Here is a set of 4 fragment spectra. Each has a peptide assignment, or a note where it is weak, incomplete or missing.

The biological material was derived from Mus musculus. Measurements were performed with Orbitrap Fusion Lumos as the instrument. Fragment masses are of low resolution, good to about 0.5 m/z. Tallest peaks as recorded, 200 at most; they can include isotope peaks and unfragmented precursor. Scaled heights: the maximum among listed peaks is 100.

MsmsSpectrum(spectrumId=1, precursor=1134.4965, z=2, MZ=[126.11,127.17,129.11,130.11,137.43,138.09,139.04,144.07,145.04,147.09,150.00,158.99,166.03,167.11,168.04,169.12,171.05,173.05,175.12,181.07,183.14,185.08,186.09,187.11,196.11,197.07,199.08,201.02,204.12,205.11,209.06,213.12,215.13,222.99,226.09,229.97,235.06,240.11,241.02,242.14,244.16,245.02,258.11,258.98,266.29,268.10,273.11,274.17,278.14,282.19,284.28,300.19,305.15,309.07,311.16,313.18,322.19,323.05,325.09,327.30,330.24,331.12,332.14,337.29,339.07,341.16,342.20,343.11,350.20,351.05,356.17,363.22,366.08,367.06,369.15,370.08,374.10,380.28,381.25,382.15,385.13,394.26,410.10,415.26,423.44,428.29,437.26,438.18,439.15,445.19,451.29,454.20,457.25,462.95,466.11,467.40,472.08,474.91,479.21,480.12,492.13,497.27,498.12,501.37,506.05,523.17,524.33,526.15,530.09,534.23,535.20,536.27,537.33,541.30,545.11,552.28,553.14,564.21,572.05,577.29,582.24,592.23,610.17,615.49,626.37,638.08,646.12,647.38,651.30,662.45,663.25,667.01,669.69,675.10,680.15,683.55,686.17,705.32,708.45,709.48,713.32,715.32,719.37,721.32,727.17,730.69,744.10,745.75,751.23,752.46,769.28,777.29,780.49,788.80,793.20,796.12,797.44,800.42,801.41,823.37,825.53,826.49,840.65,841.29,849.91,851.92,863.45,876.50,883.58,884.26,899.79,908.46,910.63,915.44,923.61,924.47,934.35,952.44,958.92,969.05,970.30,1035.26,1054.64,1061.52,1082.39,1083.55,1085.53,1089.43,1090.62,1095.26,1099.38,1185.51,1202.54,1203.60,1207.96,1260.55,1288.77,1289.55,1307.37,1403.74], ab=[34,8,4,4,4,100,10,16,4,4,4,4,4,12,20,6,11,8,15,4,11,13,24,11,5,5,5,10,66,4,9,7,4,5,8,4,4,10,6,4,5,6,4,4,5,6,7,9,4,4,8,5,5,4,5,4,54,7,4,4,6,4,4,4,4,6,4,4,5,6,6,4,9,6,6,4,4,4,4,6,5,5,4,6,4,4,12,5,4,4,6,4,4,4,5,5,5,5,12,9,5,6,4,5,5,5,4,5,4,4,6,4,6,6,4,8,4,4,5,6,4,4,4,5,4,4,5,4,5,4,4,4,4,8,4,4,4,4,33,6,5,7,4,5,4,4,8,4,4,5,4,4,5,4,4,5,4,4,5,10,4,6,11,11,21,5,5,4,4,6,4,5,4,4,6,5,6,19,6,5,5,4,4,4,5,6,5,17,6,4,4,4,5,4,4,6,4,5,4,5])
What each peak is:
y(1)	175.12
y(2)	322.19
y(3)	437.26
y(4)	552.28
y(5)	651.30
y(6)	708.45
y(7)	823.37
y(8)	952.44
y(9)	1089.43
y(10)	1202.54
y(11)	1289.55
y(14)(2+)	841.29
b(2)	201.02
b(2)-H2O	183.14
b(3)-H2O	284.28
a(3)	274.17
y(3) isotope	438.18
y(6) isotope	709.48
y(9) isotope	1090.62
y(10) isotope	1203.60
Ranked matches:
#1 LSTTPSPT[+79.9663]NSLHEDGVDDFR, 0.30
#2 LST[+79.9663]TPSPTNSLHEDGVDDFR, 0.20
#3 LSTT[+79.9663]PSPTNSLHEDGVDDFR, 0.20
#4 LSTTPS[+79.9663]PTNSLHEDGVDDFR, 0.15

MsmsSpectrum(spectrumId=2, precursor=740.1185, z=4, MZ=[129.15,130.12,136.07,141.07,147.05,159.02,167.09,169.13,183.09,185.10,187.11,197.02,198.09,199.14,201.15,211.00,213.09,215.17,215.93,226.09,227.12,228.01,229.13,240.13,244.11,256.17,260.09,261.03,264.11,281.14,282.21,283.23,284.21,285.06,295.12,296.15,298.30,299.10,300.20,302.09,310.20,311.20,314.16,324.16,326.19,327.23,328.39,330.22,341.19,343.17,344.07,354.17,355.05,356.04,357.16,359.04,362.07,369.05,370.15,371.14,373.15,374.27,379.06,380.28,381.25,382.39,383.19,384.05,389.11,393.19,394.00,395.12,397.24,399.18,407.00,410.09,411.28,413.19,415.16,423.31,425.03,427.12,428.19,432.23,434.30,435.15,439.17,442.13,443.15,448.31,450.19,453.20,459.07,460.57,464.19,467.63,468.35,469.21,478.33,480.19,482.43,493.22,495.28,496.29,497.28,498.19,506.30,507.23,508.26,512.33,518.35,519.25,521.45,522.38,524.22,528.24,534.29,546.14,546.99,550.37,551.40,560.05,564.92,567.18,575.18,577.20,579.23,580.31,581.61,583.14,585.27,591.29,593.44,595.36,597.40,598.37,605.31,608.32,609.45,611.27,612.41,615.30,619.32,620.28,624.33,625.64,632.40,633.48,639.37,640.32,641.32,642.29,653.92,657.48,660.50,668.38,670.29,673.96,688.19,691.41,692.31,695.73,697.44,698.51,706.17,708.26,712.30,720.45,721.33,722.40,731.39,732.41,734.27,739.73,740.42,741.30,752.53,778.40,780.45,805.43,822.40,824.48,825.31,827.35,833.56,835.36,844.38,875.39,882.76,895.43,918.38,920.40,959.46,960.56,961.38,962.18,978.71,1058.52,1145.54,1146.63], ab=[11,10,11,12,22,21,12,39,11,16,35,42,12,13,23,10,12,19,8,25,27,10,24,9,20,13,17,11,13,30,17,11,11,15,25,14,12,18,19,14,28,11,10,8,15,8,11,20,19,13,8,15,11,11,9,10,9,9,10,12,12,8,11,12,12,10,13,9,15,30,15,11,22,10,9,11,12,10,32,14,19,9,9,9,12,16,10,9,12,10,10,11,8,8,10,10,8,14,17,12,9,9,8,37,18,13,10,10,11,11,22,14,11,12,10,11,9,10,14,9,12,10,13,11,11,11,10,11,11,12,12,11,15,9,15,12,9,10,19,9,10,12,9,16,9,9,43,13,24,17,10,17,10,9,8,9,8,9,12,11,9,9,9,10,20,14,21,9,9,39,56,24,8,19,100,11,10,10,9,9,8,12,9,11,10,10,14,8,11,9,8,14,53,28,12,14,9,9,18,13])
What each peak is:
y(1)	147.05
y(4)	518.35
y(5)	632.40
y(6)	731.39
y(8)	959.46
y(10)	1145.54
b(2)	187.11
b(3)	300.20
b(4)	397.24
b(5)	496.29
b(6)	609.45
y(1)-H2O	129.15
b(2)-H2O	169.13
b(5)-H2O	478.33
a(2)	159.02
y(5) isotope	633.48
y(6) isotope	732.41
y(8) isotope	960.56
y(10) isotope	1146.63
Ranked matches:
#1 ADLPVITIDPASPQS[+79.9663]PESVDLVNEELK with an M+1 precursor, 0.65
#2 ADLPVITIDPAS[+79.9663]PQSPESVDLVNEELK with an M+1 precursor, 0.25
#3 ADLPVIT[+79.9663]IDPASPQSPESVDLVNEELK with an M+1 precursor, 0.10

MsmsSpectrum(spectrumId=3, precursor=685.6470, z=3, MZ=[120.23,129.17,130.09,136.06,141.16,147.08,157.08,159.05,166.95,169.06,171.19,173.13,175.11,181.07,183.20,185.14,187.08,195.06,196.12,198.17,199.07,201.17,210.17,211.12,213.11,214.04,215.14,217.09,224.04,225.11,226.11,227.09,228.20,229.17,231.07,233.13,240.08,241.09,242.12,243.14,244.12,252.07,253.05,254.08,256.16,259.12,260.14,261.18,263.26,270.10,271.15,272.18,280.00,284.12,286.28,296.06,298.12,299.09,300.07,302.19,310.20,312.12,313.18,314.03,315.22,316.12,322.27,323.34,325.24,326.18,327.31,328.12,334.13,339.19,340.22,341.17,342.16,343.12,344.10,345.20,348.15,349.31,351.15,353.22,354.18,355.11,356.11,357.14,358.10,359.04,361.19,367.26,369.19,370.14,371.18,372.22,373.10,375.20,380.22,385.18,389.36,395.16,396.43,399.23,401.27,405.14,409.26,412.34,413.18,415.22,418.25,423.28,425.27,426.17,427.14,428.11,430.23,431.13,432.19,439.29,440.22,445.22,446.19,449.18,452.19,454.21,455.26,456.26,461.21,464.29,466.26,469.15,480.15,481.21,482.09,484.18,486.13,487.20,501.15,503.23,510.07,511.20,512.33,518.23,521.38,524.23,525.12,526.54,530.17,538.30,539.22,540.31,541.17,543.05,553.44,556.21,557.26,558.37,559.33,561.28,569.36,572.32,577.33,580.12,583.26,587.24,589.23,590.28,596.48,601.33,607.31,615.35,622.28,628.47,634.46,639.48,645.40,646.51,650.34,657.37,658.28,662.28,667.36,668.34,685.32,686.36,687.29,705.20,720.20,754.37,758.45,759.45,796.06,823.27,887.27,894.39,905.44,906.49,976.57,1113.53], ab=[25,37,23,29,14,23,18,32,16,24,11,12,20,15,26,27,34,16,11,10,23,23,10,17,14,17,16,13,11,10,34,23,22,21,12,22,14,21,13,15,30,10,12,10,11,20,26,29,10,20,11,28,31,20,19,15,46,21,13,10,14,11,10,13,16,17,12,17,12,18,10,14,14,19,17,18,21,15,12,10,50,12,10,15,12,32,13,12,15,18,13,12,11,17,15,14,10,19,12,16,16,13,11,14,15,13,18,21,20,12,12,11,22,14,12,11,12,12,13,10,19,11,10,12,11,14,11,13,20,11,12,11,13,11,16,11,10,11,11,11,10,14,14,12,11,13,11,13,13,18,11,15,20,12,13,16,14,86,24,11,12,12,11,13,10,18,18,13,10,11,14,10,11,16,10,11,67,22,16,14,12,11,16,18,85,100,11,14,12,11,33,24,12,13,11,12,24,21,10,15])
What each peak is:
y(1)	147.08
y(2)	261.18
y(3)	348.15
y(4)	461.21
y(5)	558.37
y(6)	645.40
y(7)	758.45
y(8)	905.44
y(9)	976.57
b(2)	159.05
b(3)	326.18
b(5)	480.15
b(7)	705.20
y(1)-H2O	129.17
y(2)-NH3	244.12
b(4)-H2O	405.14
b(7)-H3PO4	607.31
a(3)	298.12
b(10)(2+) or y(5)-H2O	540.31
y(5) isotope	559.33
y(6) isotope	646.51
Ranked matches:
#1 ASS[+79.9663]PGPQMQDAFLSPLSNK, 0.95
#2 AS[+79.9663]SPGPQMQDAFLSPLSNK, 0.05

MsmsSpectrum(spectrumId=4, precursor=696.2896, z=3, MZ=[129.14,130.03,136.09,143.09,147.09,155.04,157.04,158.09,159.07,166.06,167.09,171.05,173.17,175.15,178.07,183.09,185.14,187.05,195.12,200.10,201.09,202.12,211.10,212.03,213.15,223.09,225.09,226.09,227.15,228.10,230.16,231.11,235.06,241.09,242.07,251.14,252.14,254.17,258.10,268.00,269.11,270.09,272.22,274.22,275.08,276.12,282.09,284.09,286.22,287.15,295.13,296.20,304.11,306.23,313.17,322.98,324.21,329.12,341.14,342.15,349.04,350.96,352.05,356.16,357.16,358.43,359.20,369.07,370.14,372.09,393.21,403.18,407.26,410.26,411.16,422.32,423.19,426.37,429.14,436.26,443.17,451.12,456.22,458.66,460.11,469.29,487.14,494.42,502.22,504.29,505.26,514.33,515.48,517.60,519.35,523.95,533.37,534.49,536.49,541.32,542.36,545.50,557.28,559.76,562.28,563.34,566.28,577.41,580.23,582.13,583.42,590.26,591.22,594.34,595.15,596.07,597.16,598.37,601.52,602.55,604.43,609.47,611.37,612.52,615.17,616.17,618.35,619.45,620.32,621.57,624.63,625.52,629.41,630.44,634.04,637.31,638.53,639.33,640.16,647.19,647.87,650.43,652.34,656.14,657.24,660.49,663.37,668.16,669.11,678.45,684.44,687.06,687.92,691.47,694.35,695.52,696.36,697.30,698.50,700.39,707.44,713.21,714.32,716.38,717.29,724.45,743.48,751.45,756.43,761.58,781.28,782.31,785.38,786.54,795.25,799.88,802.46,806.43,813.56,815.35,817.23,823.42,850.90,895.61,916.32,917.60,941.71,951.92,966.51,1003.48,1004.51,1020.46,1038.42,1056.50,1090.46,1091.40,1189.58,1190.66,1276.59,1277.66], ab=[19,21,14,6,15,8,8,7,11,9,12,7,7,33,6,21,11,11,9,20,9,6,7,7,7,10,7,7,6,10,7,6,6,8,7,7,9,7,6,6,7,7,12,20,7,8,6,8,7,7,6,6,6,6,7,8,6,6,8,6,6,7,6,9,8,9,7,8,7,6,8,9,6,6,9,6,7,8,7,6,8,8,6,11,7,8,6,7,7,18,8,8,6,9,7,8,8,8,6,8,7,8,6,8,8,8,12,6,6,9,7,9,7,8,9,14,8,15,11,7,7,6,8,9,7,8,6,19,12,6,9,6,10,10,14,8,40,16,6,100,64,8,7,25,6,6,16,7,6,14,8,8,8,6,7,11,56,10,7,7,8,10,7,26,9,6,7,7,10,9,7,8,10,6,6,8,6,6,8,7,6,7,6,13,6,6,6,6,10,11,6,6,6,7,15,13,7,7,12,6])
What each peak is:
y(1)	175.15
y(2)	274.22
y(3)	403.18
y(4)	504.29
y(5)	619.45
y(6)	716.38
y(13)(2+)	756.43
b(2)	200.10
b(3)	287.15
y(7)-H3PO4	785.38
y(9)-H3PO4	1003.48
y(11)-H3PO4	1189.58
y(12)-H3PO4	1276.59
y(13)-H3PO4(2+)	707.44
y(17)-H3PO4(2+)	895.61
b(2)-NH3	183.09
b(4)-H2O	356.16
b(8)-H2O	782.31
b(13)-H3PO4(2+)	637.31
b(15)-H3PO4(2+)	743.48
y(4) isotope	505.26
y(6) isotope	717.29
y(7)-H3PO4 isotope	786.54
y(9)-H3PO4 isotope	1004.51
y(12)-H3PO4 isotope	1277.66
Ranked matches:
#1 AQSSAMHSVSSMS[+79.9663]PDTEVR, 0.95